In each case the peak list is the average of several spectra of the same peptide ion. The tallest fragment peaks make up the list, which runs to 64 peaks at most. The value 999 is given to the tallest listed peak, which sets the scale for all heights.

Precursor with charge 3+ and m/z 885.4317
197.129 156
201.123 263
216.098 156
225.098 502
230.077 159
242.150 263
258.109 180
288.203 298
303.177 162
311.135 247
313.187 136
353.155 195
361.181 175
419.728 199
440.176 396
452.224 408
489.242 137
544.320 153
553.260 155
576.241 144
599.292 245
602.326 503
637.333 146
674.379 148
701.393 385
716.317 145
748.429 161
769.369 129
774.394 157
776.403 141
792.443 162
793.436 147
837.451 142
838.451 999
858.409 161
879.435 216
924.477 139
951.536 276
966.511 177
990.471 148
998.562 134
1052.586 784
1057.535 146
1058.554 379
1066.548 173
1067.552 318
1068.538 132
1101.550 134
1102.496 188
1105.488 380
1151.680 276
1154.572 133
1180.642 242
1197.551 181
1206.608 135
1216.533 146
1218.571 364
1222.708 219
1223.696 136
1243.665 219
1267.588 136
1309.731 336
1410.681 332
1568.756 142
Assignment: HSQVFSTAEDNQ(deam)SAVTIHVLQGER - 70% / HSQVFSTAEDN(deam)QSAVTIHVLQGER - 30%
Protein: Chaperone protein DnaK (dnaK, P0A6Y8)
Protein's organism: Escherichia coli
Peak annotations, assuming the first:
y7: 838.451
y9: 1052.586
y5: 602.326
b2: 225.098
b4: 452.224
y6: 701.393
y12: 1309.731
y8: 951.536
internal VT: 201.123
internal LQ: 242.150
b5: 599.292
precursor-18^3+: 879.435
y7^2+: 419.728
b3: 353.155
y3: 361.181
b8: 858.409
internal DN: 230.077
internal SQ: 216.098
b11: 1216.533
y4: 489.242
y22-18^2+: 1206.608
b7-18: 769.369

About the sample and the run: Sample source (organism): Escherichia coli. Fragmentation was carried out by HCD.